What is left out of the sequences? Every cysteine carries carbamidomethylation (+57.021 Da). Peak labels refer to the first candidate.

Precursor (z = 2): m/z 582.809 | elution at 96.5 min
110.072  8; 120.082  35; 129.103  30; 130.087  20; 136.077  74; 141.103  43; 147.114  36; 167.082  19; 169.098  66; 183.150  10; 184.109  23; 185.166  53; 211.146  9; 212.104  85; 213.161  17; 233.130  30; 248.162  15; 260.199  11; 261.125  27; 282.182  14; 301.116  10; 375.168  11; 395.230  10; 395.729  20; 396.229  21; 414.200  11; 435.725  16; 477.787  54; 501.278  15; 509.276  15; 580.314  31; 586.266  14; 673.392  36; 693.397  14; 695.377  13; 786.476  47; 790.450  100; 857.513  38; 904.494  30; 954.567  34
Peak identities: 147.114 y1 +K, 248.162 y2 +T, 395.230 y3 +F, 509.276 y4 +N, 580.314 y5 +A, 693.397 y6 +L, 790.450 y7 +P, 395.729 y7^2+, 904.494 y8 +N, 501.278 y9^2+ +P, 261.125 b2 +YP, 375.168 b3 +N, 129.103 y1-H2O, 130.087 y1-NH3, 233.130 a2, 183.150 int. PL-CO, 184.109 int. PN-CO, 211.146 int. PL, 212.104 int. PN, 282.182 int. PLA, 396.229 int. NPLA, 120.082 imm. F, 136.077 imm. Y
Top hit: YPNPLANFTK, 99%
Modified residues: none | Molecular formula: C55H81N13O15 | Theoretical neutral mass: 1163.5975 Da | Backbone bonds with an ion: 9 of 9 | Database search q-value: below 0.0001 | From protein: Uncharacterized protein (CAALFM_C102650WA, A0A1D8PCU5) | Residues: 20-29 | Organism: Candida albicans | Measured neutral mass: 1163.603 Da

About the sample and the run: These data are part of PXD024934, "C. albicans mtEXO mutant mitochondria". The sample originates from Candida albicans. Sample details: material: isolated mitochondria; extract: FASP trypsin digest. Digestion of the proteins employed trypsin. How were the spectra acquired? On LTQ Orbitrap Elite, using HCD.